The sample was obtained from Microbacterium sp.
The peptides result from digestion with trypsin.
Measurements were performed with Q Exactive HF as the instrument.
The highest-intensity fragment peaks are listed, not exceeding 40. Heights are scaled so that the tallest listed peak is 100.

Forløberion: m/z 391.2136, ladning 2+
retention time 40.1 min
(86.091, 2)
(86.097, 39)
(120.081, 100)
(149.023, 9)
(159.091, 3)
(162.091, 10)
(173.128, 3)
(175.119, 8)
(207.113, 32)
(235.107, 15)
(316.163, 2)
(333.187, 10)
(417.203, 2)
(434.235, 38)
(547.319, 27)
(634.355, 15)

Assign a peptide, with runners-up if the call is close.
FSITGTR
Estimated probability: 0.99

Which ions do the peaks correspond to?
{"120.081": "imm. F", "86.097": "imm. L/I", "434.235": "y4", "207.113": "a2", "547.319": "y5", "235.107": "b2", "634.355": "y6", "333.187": "y3", "175.119": "y1", "316.163": "y3-NH3"}

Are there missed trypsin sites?
None.

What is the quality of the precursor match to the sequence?
The mass error is -0.5 ppm, as the calculated m/z is 391.2138.

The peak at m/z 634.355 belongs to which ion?
m/z 634.355 is identified as y6, representing the last 6 residues (SITGTR), charge 1+.

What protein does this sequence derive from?
DUF6421 family protein (NMQ05_14960, A0ACD4B4T4, Microbacterium maritypicum), residues 338 to 344; it is shared, with other genes numbering 3.